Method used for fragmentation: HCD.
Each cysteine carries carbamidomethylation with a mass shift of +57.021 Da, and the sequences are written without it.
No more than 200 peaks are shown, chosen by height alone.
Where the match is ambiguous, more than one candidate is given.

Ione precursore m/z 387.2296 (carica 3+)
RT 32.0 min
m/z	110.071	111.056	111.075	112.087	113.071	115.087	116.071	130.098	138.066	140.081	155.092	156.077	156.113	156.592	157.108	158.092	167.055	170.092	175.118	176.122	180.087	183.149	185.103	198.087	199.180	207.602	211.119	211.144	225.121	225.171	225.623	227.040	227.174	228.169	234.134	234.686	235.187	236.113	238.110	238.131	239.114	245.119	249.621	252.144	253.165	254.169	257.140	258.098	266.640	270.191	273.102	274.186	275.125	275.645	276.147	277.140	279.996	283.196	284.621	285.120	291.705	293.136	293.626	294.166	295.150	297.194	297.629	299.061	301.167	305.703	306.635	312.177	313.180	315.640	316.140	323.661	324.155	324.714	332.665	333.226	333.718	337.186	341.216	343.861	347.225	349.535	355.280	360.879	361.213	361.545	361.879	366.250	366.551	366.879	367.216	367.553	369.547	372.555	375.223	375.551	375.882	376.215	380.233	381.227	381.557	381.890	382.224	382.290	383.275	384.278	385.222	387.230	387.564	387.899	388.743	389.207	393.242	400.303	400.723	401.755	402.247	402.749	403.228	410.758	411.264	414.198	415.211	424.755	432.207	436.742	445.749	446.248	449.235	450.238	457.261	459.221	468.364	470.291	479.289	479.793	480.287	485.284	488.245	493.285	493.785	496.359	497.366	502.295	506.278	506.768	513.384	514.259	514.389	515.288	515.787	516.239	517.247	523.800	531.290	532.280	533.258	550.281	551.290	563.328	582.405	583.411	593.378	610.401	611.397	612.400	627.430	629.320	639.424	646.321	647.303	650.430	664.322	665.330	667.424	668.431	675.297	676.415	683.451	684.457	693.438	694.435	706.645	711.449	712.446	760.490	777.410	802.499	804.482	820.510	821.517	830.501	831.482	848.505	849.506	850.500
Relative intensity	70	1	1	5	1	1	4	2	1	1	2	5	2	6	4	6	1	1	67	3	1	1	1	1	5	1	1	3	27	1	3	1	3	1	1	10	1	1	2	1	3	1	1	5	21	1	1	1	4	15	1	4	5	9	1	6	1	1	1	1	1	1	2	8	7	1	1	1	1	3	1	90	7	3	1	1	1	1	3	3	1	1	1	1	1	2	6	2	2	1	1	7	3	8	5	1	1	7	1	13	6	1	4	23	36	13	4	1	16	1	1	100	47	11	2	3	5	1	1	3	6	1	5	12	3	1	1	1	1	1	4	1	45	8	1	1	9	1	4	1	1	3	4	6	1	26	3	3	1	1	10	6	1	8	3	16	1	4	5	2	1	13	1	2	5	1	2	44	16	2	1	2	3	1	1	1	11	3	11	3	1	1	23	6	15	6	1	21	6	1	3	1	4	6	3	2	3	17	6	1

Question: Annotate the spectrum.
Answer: 175.118 y1, 312.177 y2, 156.592 y2^2+, 449.235 y3, 225.121 y3^2+, 550.281 y4, 275.645 y4^2+, 664.322 y5, 332.665 y5^2+, 777.410 y6, 389.207 y6^2+, 445.749 y7^2+, 502.295 y8^2+, 848.505 b7, 424.755 b7^2+, 493.285 b8^2+, 157.108 y1-H2O, 158.092 y1-NH3, 294.166 y2-H2O, 295.150 y2-NH3, 432.207 y3-NH3, 532.280 y4-H2O, 533.258 y4-NH3, 266.640 y4-H2O^2+, 646.321 y5-H2O, 647.303 y5-NH3, 323.661 y5-H2O^2+, 324.155 y5-NH3^2+, 436.742 y7-H2O^2+, 831.482 b7-NH3, 381.227 p-H2O^3+, 381.557 p-NH3^3+, 199.180 internal-IL-CO, 211.119 internal-TH-CO, 227.174 internal-IL, 239.114 internal-TH, 275.125 internal-HH, 341.216 internal-LLN, 110.071 Imm-H, 112.087 Imm-R-NH3, 111.075 Imm-H 13C, 176.122 y1 13C, 225.623 y3^2+ 13C, 276.147 y4^2+ 13C, 313.180 y2 13C, 381.890 p-NH3^3+ 13C, 382.224 p-NH3^3+ 13C2, 446.248 y7^2+ 13C, 450.238 y3 13C, 493.785 b8^2+ 13C, 665.330 y5 13C, 849.506 b7 13C

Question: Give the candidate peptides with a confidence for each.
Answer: (+43.01)-IILLNTHHR, high, 90%

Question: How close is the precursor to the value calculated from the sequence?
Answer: The error is +4.1 ppm, given a calculated m/z of 387.2280.

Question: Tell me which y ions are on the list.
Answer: y1, y2, y3, y4, y5, y6, y7 and y8.